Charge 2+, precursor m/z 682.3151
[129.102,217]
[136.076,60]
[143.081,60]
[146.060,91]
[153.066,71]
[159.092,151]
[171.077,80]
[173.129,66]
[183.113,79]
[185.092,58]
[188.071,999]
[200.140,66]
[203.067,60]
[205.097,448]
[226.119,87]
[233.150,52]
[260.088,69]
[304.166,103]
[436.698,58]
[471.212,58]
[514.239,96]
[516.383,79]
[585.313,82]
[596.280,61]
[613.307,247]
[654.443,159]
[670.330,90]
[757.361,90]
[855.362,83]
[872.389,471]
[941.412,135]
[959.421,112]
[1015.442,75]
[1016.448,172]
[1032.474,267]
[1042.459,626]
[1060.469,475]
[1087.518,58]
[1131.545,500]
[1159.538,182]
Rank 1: NNREVGSDSTVW, probability 99%
Molecular formula: C56H86N18O22 | Error: -0.6 ppm | Backbone bonds with an ion: 8 of 11 | Taxon: Caenorhabditis elegans | Neutral mass: 1362.616 Da
Annotated peaks:
[129.102,217] (unknown)
[136.076,60] (unknown)
[143.081,60] (unknown)
[146.060,91] (unknown)
[153.066,71] (unknown)
[159.092,151] (imm. W)
[171.077,80] (unknown)
[173.129,66] (unknown)
[183.113,79] (unknown)
[185.092,58] (unknown)
[188.071,999] (unknown)
[200.140,66] (unknown)
[203.067,60] (internal SD)
[205.097,448] (y1)
[226.119,87] (unknown)
[233.150,52] (unknown)
[260.088,69] (internal GSD)
[304.166,103] (y2)
[436.698,58] (b8++)
[471.212,58] (b9-H2O++)
[514.239,96] (b4)
[516.383,79] (unknown)
[585.313,82] (a5)
[596.280,61] (b5-NH3)
[613.307,247] (b5)
[654.443,159] (unknown)
[670.330,90] (b6)
[757.361,90] (b7)
[855.362,83] (b8-NH3)
[872.389,471] (b8)
[941.412,135] (b9-H2O)
[959.421,112] (b9)
[1015.442,75] (unknown)
[1016.448,172] (unknown)
[1032.474,267] (a10)
[1042.459,626] (b10-H2O)
[1060.469,475] (b10)
[1087.518,58] (unknown)
[1131.545,500] (a11)
[1159.538,182] (b11)

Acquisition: The specimen is from Caenorhabditis elegans. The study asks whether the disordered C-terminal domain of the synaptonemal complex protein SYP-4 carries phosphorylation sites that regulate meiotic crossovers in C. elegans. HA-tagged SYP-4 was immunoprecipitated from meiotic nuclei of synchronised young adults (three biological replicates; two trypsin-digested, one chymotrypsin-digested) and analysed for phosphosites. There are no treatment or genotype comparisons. Conditions of this sample: strain: syp-4::ha(ie29); gfp::cosa-1(meIs8); genotype: HA-tagged SYP-4, GFP-tagged COSA-1; material: meiotic nuclei from germline; time: young adult (48 hours after L1); medium: peptone-enriched nematode growth medium with E. coli OP50; treatment: bait: anti-HA antibody (SYP-4::HA); extract: anti-HA immunoprecipitation, in-gel digestion. The digesting enzyme was chymotrypsin.